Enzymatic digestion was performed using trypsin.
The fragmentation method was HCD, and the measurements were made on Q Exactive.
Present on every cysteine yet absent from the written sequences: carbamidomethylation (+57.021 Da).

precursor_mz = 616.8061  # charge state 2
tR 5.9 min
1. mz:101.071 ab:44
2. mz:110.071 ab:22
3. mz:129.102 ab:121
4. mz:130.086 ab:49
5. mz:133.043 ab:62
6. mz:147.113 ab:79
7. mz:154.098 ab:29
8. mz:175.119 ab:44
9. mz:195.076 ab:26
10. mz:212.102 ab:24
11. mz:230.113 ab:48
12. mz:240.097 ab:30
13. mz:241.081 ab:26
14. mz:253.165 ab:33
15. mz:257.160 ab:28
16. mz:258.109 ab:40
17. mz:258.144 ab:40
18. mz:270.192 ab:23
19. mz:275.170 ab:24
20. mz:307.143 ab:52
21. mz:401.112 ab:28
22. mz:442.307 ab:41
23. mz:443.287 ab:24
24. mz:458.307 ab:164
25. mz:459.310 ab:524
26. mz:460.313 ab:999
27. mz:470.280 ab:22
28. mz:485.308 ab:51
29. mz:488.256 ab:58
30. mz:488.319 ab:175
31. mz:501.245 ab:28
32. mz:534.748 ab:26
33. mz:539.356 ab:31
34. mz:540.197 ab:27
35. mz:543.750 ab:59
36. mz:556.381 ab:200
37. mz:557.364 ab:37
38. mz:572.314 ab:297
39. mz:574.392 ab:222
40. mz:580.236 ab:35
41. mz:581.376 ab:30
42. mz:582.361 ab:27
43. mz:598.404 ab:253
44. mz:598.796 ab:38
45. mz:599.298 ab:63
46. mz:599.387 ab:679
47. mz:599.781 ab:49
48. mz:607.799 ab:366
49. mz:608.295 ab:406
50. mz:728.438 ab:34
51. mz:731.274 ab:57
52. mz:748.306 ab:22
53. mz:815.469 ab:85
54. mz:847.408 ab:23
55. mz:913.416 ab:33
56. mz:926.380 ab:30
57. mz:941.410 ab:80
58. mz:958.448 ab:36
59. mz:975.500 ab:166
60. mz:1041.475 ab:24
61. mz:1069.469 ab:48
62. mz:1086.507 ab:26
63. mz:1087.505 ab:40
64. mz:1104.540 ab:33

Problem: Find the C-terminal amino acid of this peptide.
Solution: K (lysine).

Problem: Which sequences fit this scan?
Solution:
1. QECSSRPLQK: very high

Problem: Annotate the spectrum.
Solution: 608.295 precursor-17(2+), 607.799 precursor-18(2+), 975.500 y8, 129.102 y1-18, 815.469 y7, 941.410 b8-17, 147.113 y1, 133.043 imm(C(cam)), 543.750 b9(2+), 488.256 y8(2+), 731.274 b6-17, 485.308 y4, 130.086 y1-17, 230.113 a2, 1069.469 b9-17, 101.071 a1, 1087.505 y9-17, 258.109 b2, 258.144 y2-17, 958.448 b8, 728.438 y6, 1104.540 y9, 240.097 b2-18, 401.112 b3-17, 257.160 y2-18, 241.081 b2-17, 1086.507 b9, 534.748 b9-18(2+), 275.170 y2, 748.306 b6